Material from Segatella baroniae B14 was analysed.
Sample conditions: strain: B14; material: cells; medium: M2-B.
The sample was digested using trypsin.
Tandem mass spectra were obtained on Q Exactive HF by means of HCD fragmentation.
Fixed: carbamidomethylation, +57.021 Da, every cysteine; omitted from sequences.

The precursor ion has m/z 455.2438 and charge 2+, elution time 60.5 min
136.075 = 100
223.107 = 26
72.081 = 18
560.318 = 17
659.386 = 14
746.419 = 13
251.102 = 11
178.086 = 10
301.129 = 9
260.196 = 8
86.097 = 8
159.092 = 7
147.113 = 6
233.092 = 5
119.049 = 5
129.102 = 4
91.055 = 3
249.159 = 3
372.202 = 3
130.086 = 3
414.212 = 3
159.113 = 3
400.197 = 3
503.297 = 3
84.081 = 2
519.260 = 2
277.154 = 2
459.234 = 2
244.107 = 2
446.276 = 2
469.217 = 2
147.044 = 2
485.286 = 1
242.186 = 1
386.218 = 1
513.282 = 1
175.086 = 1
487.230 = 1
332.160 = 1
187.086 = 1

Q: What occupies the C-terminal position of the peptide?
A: K, lysine.

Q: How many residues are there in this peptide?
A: Residues: 8.

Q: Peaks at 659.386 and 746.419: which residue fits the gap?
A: The two peaks differ by 87.033; this matches serine (S), residue mass 87.032.

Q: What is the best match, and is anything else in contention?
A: YSVGGWLK
P(correct): 99%

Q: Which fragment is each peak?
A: {"imm. V": 72.081, "imm. K-NH3": 84.081, "imm. L/I": 86.097, "y1-H2O+": 129.102, "y1-NH3+": 130.086, "imm. Y": 136.075, "y1+": 147.113, "imm. W": 159.092, "a2+": 223.107, "b2-H2O+": 233.092, "y2-H2O+": 242.186, "internal-GW": 244.107, "b2+": 251.102, "y2+": 260.196, "internal-GGW": 301.129, "b3-H2O+": 332.160, "internal-VGGW": 400.197, "internal-GGWL": 414.212, "y3+": 446.276, "y4-H2O+": 485.286, "y4+": 503.297, "y5+": 560.318, "y6+": 659.386, "y7+": 746.419}

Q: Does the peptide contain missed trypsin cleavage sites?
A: None.